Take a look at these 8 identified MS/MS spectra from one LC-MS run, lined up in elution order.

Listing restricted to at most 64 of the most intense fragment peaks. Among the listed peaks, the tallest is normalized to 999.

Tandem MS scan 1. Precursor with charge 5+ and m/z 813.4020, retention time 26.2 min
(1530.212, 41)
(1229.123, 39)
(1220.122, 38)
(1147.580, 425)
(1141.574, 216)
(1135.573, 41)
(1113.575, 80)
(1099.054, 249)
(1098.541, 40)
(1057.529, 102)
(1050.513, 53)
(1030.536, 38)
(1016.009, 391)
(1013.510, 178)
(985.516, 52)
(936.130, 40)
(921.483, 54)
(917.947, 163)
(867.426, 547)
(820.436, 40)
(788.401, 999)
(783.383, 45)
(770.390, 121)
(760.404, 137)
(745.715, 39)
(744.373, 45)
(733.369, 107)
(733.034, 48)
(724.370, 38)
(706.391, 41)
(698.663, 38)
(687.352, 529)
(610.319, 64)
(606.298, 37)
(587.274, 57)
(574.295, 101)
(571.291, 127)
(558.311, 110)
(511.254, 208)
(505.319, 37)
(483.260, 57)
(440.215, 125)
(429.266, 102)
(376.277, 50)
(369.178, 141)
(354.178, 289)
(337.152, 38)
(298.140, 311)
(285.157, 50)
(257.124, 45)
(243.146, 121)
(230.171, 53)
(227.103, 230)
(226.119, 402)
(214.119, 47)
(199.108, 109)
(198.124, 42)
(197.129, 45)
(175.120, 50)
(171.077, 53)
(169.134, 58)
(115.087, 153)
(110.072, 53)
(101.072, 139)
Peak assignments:
mz,ion
376.277,y1
505.319,y2
706.391,y4
820.436,y5
921.483,y6
1147.580,y8
574.295,y8(2+)
783.383,y12(2+)
867.426,y14(2+)
917.947,y15(2+)
1016.009,y17(2+)
429.266,b2
558.311,b3
687.352,b4
788.401,b5
1013.510,b7
1141.574,b8
1057.529,y18-H3PO4(2+)
770.390,b5-H2O
760.404,a5
985.516,a7
1113.575,a8
169.134,PV-CO internal
197.129,PV internal
198.124,PQ-CO internal
199.108,TP internal
214.119,AAA internal
226.119,PQ internal
227.103,PE internal
257.124,QQ internal
285.157,AAAA internal
298.140,PEA internal
354.178,PQQ internal
369.178,PEAA internal
440.215,PEAAA internal
511.254,PEAAAA internal
101.072,immonium Q
110.072,immonium H
230.171,whole tag
Interpretation: (+229.16)-AQEETPQQPEAAAAVTT(+79.97)PVTPAGHSHPETNSNEK(+229.16) (0.95)
Molecular formula: C163[13C]8H271N46[15N]2O64P; Mass error: +8.9 ppm; Share of listed intensity explained: 81%; Cleavages seen: 16 of 33; Measured neutral mass: 4061.974 Da

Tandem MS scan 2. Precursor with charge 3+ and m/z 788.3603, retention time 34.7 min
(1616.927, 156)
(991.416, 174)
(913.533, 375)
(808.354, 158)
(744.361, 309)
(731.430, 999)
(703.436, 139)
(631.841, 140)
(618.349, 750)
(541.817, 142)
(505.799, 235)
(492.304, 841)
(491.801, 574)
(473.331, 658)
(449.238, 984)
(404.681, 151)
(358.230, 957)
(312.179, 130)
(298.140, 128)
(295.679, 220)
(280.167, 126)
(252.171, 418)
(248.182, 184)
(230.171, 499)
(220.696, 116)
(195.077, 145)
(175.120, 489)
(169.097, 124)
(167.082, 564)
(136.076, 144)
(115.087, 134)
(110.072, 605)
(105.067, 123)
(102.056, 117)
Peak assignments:
mz,ion
175.120,y1
312.179,y2
449.238,y3
808.354,y6
404.681,y6(2+)
358.230,b1
618.349,b3
731.430,b4
744.361,y6-CH4SO
991.416,y8-CH4SO
913.533,b6-H3PO4
703.436,a4
169.097,PA internal
298.140,PAE internal
102.056,immonium E
110.072,immonium H
136.076,immonium Y
230.171,whole tag
Interpretation: (+229.16)-QPYLLS(+79.97)PAESC(+57.02)PM(+15.99)DHHR (0.95)
Molecular formula: C95[13C]4H153N27[15N]O33PS2; Mass error: +6.4 ppm; Share of listed intensity explained: 60%; Cleavages seen: 7 of 16; Measured neutral mass: 2362.059 Da

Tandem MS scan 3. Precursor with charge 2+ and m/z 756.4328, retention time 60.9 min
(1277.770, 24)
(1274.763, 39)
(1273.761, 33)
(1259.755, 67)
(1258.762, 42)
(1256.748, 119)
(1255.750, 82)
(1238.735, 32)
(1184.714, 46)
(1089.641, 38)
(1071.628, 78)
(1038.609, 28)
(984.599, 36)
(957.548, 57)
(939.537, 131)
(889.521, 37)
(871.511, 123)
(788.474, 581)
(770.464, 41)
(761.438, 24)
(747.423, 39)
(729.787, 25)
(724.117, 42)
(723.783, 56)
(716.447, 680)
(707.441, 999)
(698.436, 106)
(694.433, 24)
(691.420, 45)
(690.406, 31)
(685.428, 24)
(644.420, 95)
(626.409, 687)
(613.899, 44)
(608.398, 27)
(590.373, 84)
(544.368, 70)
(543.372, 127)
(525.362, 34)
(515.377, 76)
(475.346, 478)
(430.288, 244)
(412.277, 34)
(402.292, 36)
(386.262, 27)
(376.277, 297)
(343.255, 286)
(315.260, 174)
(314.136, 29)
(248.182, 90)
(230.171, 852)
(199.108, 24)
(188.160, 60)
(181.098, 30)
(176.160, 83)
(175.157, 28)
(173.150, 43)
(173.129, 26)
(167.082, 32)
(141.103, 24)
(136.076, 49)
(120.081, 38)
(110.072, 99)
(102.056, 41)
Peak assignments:
mz,ion
376.277,y1
475.346,y2
590.373,y3
691.420,y4
788.474,y5
343.255,b1
430.288,b2
543.372,b3
770.464,y5-H2O
871.511,y6-H3PO4
984.599,y7-H3PO4
1071.628,y8-H3PO4
412.277,b2-H2O
525.362,b3-H2O
626.409,b4-H3PO4
939.537,b7-H3PO4
1038.609,b8-H3PO4
315.260,a1
402.292,a2
515.377,a3
707.441,precursor-H3PO4(2+)
747.423,precursor-H2O(2+)
181.098,PT-H2O internal
199.108,PT internal
314.136,PTD internal
230.171,whole tag
Interpretation: (+229.16)-LSLT(+79.97)PTDVK(+229.16) (0.99)
Molecular formula: C59[13C]8H117N12[15N]2O22P; Mass error: +6.4 ppm; Share of listed intensity explained: 69%; Cleavages seen: 8 of 8; Measured neutral mass: 1510.851 Da

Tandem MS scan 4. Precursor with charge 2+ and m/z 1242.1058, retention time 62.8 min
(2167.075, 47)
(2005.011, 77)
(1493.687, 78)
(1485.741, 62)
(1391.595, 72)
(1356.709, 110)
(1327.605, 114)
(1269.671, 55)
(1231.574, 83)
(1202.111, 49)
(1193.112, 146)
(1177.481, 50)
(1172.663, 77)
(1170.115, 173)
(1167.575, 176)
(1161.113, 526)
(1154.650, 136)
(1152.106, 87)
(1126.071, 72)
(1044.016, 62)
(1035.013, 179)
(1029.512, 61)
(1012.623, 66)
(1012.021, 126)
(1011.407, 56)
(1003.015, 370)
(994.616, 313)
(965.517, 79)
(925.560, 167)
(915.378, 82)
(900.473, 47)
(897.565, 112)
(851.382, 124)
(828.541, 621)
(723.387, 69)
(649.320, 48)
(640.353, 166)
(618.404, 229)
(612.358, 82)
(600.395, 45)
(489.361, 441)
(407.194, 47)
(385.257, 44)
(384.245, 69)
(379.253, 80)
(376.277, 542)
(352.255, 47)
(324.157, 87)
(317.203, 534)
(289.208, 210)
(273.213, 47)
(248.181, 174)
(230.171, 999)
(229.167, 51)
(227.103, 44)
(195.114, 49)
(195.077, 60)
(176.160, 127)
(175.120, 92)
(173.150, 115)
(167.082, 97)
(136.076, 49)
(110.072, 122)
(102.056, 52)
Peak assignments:
mz,ion
376.277,y1
489.361,y2
618.404,y3
828.541,y5
317.203,b1
640.353,b4
900.473,b6
1029.512,b7
1231.574,b9
1391.595,b10
600.395,y3-H2O
897.565,y6-H3PO4
994.616,y7-H3PO4
1154.650,y8-H3PO4
1269.671,y9-H3PO4
1356.709,y10-H3PO4
1485.741,y11-H3PO4
1035.013,y16-H3PO4(2+)
723.387,b5-CH4SO
965.517,b7-CH4SO
1167.575,b9-CH4SO
1327.605,b10-CH4SO
289.208,a1
612.358,a4
1193.112,precursor-H3PO4(2+)
195.114,PP internal
227.103,PE internal
324.157,PPE internal
102.056,immonium E
230.171,whole tag
Interpretation: (+229.16)-SPPEM(+15.99)LESDC(+57.02)PS(+79.97)PLELK(+229.16) (0.99)
Molecular formula: C98[13C]8H174N21[15N]2O38PS2; Mass error: +7.7 ppm; Share of listed intensity explained: 62%; Cleavages seen: 10 of 16; Measured neutral mass: 2482.197 Da

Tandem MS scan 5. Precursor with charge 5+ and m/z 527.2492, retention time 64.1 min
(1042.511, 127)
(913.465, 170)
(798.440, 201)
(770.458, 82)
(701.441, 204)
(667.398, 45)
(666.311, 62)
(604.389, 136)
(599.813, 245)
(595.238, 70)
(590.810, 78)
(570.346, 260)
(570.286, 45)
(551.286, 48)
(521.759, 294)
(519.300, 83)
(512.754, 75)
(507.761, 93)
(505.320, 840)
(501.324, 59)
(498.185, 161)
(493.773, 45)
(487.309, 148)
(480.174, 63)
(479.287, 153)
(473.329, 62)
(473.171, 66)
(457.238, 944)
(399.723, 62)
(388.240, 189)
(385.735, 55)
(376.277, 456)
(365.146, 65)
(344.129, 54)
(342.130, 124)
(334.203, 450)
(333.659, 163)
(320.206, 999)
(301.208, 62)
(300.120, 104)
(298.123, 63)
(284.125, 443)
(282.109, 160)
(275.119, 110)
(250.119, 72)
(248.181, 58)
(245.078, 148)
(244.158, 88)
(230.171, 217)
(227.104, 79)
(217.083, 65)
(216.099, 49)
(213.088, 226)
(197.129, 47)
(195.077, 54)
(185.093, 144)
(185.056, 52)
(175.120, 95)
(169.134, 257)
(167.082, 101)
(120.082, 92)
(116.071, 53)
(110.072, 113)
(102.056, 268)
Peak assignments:
mz,ion
376.277,y1
505.320,y2
604.389,y3
701.441,y4
301.208,b1
388.240,b2
501.324,b3
487.309,y2-H2O
244.158,y2-H2O(2+)
770.458,y5-H3PO4
385.735,y5-H3PO4(2+)
493.773,y7-H3PO4(2+)
551.286,y8-H3PO4(2+)
599.813,y9-H3PO4(2+)
570.346,b4-H3PO4
667.398,b5-H3PO4
798.440,b6-H3PO4
913.465,b7-H3PO4
1042.511,b8-H3PO4
473.329,a3
282.109,PDS-H2O internal
300.120,PDS internal
342.130,DEP internal
344.129,PMD internal
473.171,PMDE internal
102.056,immonium E
230.171,whole tag
Interpretation: (+229.16)-ASLS(+79.97)PMDEPVPDSES(+79.97)PVEK(+229.16) (0.98)
Molecular formula: C101[13C]8H178N22[15N]2O44P2S; Mass error: +10.0 ppm; Share of listed intensity explained: 42%; Cleavages seen: 7 of 18; Measured neutral mass: 2631.210 Da

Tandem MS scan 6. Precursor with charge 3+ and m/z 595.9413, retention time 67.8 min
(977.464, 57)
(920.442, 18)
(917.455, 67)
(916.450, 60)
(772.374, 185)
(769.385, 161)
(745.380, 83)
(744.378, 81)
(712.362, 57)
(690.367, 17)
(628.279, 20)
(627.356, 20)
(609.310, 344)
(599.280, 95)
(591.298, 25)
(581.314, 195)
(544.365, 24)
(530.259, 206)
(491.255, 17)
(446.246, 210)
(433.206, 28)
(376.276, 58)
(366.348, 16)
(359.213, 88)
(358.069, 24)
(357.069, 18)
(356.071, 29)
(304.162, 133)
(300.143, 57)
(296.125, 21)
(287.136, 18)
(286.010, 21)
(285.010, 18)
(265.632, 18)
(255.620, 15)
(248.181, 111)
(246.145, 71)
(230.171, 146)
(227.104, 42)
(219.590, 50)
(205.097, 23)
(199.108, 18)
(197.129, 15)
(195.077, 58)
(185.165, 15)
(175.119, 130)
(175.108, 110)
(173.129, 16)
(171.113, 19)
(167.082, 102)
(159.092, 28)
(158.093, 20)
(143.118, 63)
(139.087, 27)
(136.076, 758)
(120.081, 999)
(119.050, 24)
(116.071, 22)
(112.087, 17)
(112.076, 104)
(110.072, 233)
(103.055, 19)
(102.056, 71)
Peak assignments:
mz,ion
175.119,y1
304.162,y2
433.206,y3
530.259,y4
265.632,y4(2+)
359.213,b1
446.246,b2
609.310,b3
772.374,b4
158.093,y1-NH3
287.136,y2-NH3
599.280,y5-H3PO4
300.143,y5-H3PO4(2+)
712.362,y6-H3PO4
769.385,y7-H3PO4
916.450,y8-H3PO4
591.298,b3-H2O
581.314,a3
744.378,a4
143.118,GL-CO internal
171.113,GL internal
199.108,PE-CO internal
205.097,FG internal
227.104,PE internal
102.056,immonium E
112.087,immonium R-NH3
120.081,immonium F
136.076,immonium Y
230.171,whole tag
917.455,y8-H3PO4 isotope
Interpretation: (+229.16)-ESYYFGLS(+79.97)PEER (0.99)
Molecular formula: C75[13C]4H114N16[15N]O28P; Mass error: +8.9 ppm; Share of listed intensity explained: 75%; Cleavages seen: 8 of 11; Measured neutral mass: 1784.802 Da

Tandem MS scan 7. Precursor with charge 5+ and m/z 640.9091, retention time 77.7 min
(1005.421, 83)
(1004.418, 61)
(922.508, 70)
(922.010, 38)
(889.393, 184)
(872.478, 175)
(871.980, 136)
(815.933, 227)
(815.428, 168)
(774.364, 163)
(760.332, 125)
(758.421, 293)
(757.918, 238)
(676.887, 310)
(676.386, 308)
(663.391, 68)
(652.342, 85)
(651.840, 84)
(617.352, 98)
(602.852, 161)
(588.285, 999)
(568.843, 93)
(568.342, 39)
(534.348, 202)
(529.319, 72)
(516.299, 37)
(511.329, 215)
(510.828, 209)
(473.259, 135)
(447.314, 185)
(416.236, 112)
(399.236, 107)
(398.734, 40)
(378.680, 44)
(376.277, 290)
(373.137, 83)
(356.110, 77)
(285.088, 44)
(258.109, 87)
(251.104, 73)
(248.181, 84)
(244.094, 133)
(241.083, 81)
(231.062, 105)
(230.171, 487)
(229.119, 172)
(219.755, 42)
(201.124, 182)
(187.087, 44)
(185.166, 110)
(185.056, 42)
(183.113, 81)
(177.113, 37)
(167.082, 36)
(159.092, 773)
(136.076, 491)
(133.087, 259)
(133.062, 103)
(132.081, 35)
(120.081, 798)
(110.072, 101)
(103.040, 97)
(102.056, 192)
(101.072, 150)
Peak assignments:
mz,ion
376.277,y1
447.314,y2
534.348,y3
663.391,y4
510.828,y5(2+)
568.342,y6(2+)
651.840,y7(2+)
416.236,b2
473.259,b3
588.285,b4
774.364,b5
889.393,b6
1004.418,b7
602.852,y7-H3PO4(2+)
676.386,y8-H3PO4(2+)
757.918,y9-H3PO4(2+)
815.428,y10-H3PO4(2+)
871.980,y11-H3PO4(2+)
201.124,EV-CO internal
229.119,EV internal
231.062,DD internal
244.094,DQ internal
258.109,QE internal
373.137,DQE internal
101.072,immonium Q
102.056,immonium E
120.081,immonium F
136.076,immonium Y
159.092,immonium W
230.171,whole tag
511.329,y5(2+) isotope
652.342,y7(2+) isotope
676.887,y8-H3PO4(2+) isotope
758.421,y9-H3PO4(2+) isotope
815.933,y10-H3PO4(2+) isotope
872.478,y11-H3PO4(2+) isotope
Interpretation: (+229.16)-ADGDWDDQEVLDYFS(+79.97)DK(+229.16)ESAK(+229.16) (0.99)
Molecular formula: C129[13C]12H210N28[15N]3O51P; Mass error: +7.7 ppm; Share of listed intensity explained: 80%; Cleavages seen: 13 of 20; Measured neutral mass: 3199.509 Da

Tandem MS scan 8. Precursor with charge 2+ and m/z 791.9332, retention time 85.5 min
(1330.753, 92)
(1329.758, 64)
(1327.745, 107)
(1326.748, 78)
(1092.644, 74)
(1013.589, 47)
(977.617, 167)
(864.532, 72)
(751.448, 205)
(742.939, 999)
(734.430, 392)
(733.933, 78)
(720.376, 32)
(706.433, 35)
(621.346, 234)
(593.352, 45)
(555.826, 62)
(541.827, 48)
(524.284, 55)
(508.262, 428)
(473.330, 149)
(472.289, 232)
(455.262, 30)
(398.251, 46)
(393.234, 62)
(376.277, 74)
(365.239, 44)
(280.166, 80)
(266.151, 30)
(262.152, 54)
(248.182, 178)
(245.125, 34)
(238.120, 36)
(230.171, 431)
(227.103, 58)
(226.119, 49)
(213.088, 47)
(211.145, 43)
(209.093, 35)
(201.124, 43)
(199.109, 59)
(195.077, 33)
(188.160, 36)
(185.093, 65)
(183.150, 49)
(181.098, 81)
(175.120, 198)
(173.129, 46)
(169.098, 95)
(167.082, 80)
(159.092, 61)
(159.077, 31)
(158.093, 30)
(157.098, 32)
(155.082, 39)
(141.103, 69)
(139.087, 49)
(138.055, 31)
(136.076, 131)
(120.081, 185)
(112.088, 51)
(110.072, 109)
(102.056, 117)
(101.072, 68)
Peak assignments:
mz,ion
175.120,y1
262.152,y2
472.289,y4
393.234,b1
508.262,b2
621.346,b3
734.430,b4
158.093,y1-NH3
245.125,y2-NH3
455.262,y4-NH3
751.448,y7-H3PO4
864.532,y8-H3PO4
977.617,y9-H3PO4
1092.644,y10-H3PO4
1013.589,b7-H3PO4
365.239,a1
593.352,a3
706.433,a4
742.939,precursor-H3PO4(2+)
173.129,LS-CO internal
183.150,LP-CO internal
201.124,LS internal
211.145,LP internal
112.088,immonium R-NH3
136.076,immonium Y
230.171,whole tag
Interpretation: (+229.16)-YDILPLS(+79.97)PLSR (0.99)
Molecular formula: C67[13C]4H117N15[15N]O22P; Mass error: +9.3 ppm; Share of listed intensity explained: 61%; Cleavages seen: 7 of 10; Measured neutral mass: 1581.852 Da

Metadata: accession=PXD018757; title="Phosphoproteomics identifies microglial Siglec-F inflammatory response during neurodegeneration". The biological source of the sample is Mus musculus. Sample conditions: method: TMT labelled, phosphopeptide enrichment, LC-MS/MS. Proteolytic enzyme: trypsin. Which fragmentation method? HCD.